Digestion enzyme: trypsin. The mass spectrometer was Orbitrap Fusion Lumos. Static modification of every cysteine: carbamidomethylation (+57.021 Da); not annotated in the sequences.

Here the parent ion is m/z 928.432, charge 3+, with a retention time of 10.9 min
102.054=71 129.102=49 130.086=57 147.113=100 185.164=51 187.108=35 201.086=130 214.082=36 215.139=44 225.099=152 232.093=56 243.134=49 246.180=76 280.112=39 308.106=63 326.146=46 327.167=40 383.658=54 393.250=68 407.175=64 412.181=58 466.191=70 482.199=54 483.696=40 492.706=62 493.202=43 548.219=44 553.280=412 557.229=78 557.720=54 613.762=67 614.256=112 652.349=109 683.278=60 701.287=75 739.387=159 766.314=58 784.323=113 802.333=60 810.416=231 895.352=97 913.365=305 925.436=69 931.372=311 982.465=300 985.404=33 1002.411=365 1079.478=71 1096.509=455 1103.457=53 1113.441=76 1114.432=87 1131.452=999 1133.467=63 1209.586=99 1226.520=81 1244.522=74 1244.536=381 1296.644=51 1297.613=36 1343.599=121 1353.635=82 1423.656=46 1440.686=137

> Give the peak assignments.
Imm-E at 102.054, y1-H2O at 129.102, y1-NH3 at 130.086, y1 at 147.113, VS internal at 187.108, EA internal at 201.086, SGS-H2O internal at 214.082, EL-CO internal at 215.139, b2 at 225.099, SGS internal at 232.093, EL internal at 243.134, y2 at 246.180, CF-CO internal at 280.112, CF internal at 308.106, b3 at 326.146, y3 at 393.250, VCF internal at 407.175, b9(2+) at 466.191, b5-H2O at 482.199, b10-H2O(2+) at 492.706, b10-NH3(2+) at 493.202, y4 at 553.280, b11-H2O(2+) at 557.229, b11-NH3(2+) at 557.720, b12-H2O(2+) at 613.762, b6 at 614.256, y5 at 652.349, b7-H2O at 683.278, b7 at 701.287, y6 at 739.387, b8-H2O at 784.323, b8 at 802.333, y7 at 810.416, b9-H2O at 913.365, y8 at 925.436, b9 at 931.372, y9 at 982.465, b10 at 1002.411, y10-NH3 at 1079.478, y10 at 1096.509, a11 at 1103.457, b11-H2O at 1113.441, b11-NH3 at 1114.432, b11 at 1131.452, y11 at 1209.586, b12-H2O at 1226.520, b12 at 1244.536, b13 at 1343.599, y13 at 1353.635, y14-NH3 at 1423.656, y14 at 1440.686

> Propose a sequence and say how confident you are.
1. SHTSSNSTEAELVSGSLNGDASVCFVK	99%

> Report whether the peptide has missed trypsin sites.
Count: 0.

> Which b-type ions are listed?
b2, b3, b6, b7, b8, b9, b10, b11, b12 and b13.